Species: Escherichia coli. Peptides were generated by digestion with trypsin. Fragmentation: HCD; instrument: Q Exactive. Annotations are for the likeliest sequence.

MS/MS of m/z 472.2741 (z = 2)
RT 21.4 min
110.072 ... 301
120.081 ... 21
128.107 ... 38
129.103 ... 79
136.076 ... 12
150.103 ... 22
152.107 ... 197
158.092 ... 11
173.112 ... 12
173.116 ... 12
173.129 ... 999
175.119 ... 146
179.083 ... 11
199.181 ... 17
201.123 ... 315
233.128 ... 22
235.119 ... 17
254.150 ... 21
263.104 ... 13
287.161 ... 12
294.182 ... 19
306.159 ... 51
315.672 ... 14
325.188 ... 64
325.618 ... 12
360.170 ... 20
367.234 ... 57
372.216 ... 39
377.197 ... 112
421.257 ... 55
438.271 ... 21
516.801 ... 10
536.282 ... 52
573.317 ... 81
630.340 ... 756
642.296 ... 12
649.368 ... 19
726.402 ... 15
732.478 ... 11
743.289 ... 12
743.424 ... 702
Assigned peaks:
175.119	y1
306.159	y2
377.197	y3
573.317	y4
287.161	y4^2
630.340	y5
315.672	y5^2
743.424	y6
372.216	y6^2
201.123	b2
158.092	y1-NH3
360.170	y3-NH3
726.402	y6-NH3
173.129	a2
254.150	int GK[Crotonyl]
325.188	int GK[Crotonyl]A
367.234	int LGK[Crotonyl]
438.271	int LGK[Crotonyl]A
Call: SLLGK[Crotonyl]AMR - 0.99
PTMs: crotonylation on K5
Chemical formula: C41H74N12O11S
Monoisotopic mass: 942.5321 Da
Error: +1.7 ppm
Intensity explained: 78%
Bond coverage: 6 of 7
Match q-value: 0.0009
Protein: Ribosome-binding factor A (rbfA, P0A7G4)
Position in protein: 81-88
Organism: Escherichia coli